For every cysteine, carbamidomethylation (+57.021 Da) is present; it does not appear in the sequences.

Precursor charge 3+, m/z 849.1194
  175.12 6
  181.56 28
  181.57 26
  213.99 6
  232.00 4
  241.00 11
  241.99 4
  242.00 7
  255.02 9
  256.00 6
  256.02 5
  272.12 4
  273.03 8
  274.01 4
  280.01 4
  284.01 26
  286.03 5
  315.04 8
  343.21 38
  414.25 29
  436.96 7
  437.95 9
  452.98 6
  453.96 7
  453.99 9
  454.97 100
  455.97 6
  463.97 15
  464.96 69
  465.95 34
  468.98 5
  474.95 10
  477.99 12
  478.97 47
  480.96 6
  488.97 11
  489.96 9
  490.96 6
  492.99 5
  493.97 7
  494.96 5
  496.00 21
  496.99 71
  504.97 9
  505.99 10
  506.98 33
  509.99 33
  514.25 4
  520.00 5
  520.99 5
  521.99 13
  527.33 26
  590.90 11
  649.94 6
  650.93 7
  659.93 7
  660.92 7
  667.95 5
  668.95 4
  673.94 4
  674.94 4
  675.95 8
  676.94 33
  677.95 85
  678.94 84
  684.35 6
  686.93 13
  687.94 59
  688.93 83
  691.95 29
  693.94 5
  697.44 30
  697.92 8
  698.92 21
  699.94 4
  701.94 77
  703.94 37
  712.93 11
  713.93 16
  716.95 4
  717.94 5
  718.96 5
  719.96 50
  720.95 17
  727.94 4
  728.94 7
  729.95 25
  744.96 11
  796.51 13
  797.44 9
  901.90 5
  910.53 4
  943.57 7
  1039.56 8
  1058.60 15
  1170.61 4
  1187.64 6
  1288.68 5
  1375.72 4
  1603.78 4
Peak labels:
175.12	y1 +R
343.21	y3 +PA
414.25	y4 +A
527.33	y5 +L
697.44	y6 +K[Acetyl]
796.51	y7 +V
943.57	y8 +F
1058.60	y9 +D
1187.64	y10 +E
1288.68	y11 +T
1375.72	y12 +S
272.12	b3 +GVD
514.25	b5 +LE
684.35	b6 +K[Acetyl]
797.44	b7 +L
910.53	b8 +L
1039.56	b9 +E
1170.61	b10 +M
Likeliest peptide: GVDLEK[Acetyl]LLEMSTEDFVK[Acetyl]LAPAR - low

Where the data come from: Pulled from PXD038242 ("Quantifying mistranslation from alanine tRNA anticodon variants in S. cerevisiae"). Species of origin: Saccharomyces cerevisiae. The sample: material: cells; medium: medium lacking leucine and uracil. Proteins were proteolysed with trypsin. The mass spectrometer used was Orbitrap Eclipse, with HCD as the fragmentation method.